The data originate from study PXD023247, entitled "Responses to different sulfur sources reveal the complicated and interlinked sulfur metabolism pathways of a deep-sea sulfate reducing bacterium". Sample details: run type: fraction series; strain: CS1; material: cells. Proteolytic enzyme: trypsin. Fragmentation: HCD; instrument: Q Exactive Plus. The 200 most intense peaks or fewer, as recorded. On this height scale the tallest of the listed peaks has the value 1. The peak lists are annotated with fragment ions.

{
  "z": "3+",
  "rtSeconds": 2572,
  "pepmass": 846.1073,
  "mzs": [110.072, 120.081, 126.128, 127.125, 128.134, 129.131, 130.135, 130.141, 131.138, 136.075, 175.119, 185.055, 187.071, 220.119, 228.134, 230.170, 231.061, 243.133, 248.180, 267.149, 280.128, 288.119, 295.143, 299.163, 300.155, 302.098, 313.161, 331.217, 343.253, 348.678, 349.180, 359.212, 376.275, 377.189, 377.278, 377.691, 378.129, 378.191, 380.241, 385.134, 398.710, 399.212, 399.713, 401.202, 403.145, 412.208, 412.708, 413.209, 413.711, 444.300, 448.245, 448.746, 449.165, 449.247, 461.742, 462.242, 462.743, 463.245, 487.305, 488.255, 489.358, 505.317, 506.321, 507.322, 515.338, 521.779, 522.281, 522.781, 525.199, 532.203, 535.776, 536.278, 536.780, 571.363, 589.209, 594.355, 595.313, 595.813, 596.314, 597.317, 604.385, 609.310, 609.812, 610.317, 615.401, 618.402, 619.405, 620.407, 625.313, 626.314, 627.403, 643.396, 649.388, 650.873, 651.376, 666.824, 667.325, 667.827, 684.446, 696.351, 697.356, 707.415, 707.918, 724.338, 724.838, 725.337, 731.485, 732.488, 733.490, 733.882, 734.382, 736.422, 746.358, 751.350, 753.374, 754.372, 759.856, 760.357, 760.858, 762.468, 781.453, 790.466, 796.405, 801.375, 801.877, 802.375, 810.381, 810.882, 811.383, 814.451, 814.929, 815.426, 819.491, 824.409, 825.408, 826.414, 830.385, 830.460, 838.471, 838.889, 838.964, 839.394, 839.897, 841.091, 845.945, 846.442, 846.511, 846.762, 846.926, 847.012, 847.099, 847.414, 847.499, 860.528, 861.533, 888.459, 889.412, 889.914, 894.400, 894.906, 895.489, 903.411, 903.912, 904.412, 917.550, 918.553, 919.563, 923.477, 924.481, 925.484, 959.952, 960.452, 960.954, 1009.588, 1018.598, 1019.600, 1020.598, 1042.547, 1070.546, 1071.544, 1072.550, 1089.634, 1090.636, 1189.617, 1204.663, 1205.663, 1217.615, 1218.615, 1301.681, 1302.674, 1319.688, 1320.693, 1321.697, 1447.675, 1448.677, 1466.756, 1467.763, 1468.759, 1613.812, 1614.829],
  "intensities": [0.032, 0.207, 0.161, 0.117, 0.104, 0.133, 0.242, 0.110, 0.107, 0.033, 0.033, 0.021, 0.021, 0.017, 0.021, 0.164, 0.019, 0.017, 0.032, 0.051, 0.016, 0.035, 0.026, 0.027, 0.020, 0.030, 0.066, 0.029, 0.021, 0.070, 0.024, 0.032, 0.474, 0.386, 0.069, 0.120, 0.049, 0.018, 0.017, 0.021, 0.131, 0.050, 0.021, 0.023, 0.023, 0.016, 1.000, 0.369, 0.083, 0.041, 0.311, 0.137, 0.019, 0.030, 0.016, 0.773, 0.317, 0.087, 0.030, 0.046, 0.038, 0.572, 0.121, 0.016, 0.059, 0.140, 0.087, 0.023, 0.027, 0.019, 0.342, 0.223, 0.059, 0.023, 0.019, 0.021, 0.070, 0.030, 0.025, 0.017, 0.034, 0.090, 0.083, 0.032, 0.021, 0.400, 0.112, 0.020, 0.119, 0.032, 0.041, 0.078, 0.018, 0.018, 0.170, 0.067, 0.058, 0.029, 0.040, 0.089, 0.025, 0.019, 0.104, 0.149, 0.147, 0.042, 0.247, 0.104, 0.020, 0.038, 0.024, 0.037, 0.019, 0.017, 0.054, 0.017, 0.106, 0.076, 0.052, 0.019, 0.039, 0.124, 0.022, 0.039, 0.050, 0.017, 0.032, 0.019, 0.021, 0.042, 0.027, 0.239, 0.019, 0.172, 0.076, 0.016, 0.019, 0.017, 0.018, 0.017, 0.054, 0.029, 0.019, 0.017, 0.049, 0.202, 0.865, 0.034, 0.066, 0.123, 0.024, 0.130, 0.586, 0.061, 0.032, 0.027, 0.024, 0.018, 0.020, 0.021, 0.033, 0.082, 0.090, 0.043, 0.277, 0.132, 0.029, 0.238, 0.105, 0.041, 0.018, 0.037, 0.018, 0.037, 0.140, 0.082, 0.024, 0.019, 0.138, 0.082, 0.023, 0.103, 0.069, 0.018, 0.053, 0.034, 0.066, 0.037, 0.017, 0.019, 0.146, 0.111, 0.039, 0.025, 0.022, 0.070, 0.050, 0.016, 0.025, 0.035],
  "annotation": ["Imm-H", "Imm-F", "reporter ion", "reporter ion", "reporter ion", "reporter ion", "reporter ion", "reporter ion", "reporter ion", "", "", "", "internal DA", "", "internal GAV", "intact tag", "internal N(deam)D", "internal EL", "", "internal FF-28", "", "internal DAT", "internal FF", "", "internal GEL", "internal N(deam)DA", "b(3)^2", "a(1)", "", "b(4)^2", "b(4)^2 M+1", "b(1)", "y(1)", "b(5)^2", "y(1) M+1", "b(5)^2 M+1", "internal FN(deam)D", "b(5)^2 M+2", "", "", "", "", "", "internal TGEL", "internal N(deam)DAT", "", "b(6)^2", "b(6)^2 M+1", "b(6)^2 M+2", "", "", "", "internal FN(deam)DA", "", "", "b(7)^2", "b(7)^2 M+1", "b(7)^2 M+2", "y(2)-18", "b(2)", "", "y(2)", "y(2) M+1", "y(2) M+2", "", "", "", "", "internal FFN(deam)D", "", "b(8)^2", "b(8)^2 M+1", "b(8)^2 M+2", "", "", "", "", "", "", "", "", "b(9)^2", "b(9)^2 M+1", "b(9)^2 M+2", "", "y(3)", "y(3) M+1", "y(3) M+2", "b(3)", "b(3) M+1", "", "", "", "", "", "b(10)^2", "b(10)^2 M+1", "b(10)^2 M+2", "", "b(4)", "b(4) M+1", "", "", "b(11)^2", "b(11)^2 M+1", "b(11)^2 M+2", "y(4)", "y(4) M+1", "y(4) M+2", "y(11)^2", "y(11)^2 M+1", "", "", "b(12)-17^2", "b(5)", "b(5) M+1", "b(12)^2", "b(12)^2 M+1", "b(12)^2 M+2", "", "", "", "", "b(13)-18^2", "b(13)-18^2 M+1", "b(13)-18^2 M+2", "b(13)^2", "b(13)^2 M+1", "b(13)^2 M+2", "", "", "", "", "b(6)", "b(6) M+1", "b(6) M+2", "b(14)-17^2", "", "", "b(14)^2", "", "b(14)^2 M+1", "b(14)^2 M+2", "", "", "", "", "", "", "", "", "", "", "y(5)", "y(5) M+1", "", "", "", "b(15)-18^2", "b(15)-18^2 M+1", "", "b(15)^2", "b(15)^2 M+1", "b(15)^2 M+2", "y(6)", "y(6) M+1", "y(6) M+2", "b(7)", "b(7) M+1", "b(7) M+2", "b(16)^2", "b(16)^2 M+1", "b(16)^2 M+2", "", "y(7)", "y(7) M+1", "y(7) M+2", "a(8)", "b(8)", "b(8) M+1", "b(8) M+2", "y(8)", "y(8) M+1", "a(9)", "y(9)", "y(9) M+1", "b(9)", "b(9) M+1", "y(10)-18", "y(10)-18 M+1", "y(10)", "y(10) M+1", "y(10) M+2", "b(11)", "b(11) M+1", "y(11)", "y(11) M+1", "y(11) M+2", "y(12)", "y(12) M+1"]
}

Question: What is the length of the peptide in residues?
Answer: Residues: 19.

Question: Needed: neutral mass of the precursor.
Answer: Subtract 1.00728 from the m/z and multiply the result by 3: 2535.300 Da.

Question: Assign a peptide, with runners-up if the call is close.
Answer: (tmt)-EEHAGAVFFN(deam)DATGELIEK(tmt)
Estimated confidence: 99%

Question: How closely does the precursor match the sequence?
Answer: The mass error is +4.0 ppm, as the calculated m/z is 846.1039.

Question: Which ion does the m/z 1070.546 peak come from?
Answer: The peak at m/z 1070.546 is the ion b(8), which here means the first 8 residues (EEHAGAVF), charge 1+.